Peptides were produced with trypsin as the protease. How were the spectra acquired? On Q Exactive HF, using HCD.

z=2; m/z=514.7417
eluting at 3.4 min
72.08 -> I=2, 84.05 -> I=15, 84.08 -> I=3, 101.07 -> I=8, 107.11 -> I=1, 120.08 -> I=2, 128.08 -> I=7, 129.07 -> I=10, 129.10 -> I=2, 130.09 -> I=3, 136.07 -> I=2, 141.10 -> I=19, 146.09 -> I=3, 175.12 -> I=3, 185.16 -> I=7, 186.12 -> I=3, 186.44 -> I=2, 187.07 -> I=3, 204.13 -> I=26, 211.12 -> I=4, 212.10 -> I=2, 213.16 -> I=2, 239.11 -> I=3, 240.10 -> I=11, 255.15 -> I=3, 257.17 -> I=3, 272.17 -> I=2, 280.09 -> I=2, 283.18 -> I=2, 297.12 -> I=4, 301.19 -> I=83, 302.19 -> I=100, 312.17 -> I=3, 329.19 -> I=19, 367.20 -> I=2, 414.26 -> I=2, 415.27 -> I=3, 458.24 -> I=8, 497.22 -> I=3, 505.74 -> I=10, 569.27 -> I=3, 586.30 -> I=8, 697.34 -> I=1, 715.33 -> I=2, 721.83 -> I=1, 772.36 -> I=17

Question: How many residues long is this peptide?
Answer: 9 amino acid residues.

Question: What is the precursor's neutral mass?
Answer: A neutral mass of 1027.469 Da follows from (m/z − 1.00728) × 2.

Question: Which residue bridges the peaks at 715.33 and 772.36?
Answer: Gap 57.03: glycine (G), residue mass 57.02.

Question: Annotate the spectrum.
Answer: 175.12: y1+; 272.17: y2+; 329.19: y3+; 458.24: y4+; 586.30: y5+; 715.33: y6+; 772.36: y7+; 255.15: y2-NH3+; 312.17: y3-NH3+; 569.27: y5-NH3+; 697.34: y6-H2O+; 239.11: b2-H2O+; 240.10: b2-NH3+; 297.12: b3-NH3+; 101.07: a1+; 505.74: prec-H2O++; 84.05: Imm-E-H2O

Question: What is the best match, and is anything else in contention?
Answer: {"QQGEQEGPR": "99%"}

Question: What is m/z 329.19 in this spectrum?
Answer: The peak at m/z 329.19 belongs to y3+, i.e. the last 3 residues (GPR), charge 1+.